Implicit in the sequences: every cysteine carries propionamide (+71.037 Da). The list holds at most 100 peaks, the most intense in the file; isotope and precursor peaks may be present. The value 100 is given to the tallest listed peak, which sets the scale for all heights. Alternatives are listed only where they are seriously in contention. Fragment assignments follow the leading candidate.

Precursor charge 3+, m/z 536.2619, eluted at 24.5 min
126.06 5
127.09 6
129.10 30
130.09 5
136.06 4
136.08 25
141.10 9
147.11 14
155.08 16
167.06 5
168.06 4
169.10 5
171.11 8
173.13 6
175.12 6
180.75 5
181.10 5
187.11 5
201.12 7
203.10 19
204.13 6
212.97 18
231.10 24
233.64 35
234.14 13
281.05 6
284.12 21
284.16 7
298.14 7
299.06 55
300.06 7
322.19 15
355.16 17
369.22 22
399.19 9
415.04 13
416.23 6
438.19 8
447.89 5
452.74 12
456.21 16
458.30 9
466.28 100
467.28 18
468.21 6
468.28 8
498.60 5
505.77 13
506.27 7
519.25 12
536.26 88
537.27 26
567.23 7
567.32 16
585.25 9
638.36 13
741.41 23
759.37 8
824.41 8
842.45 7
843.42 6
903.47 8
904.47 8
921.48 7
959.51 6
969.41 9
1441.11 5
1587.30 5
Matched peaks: y1 = 175.12; a2 = 203.10; b2 = 231.10; y4^2+ = 233.64; y4^2+ 13C = 234.14; int(EGP) = 284.12; int(PAE) = 298.14; int(EGPA) = 355.16; y3 = 369.22; b5-18 = 438.19; b5 = 456.21; y4 = 466.28; y4 13C = 467.28; y4 13C2 = 468.28; precursor^3+ = 536.26; b6-18 = 567.23; y5 = 567.32; b6 = 585.25; y6 = 638.36; y8 = 824.41; y9-18 = 903.47; y9-18 13C = 904.47; y9 = 921.48; b10 = 969.41
Best match: TEGPAETPGEATPPPR
Confidence: confident
Mods: none | Calculated monoisotopic mass: 1605.7635 Da | Matched intensity: 51% | Backbone bonds with an ion: 10 of 15 | Protein match: LRP chaperone MESD (MESD, Q3T0U1) | Species: Bos taurus

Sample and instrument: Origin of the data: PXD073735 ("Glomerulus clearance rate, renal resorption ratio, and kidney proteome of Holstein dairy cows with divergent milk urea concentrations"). Sample from Bos taurus. Proteins were cut into peptides with trypsin. Acquisition instrument: Q Exactive HF.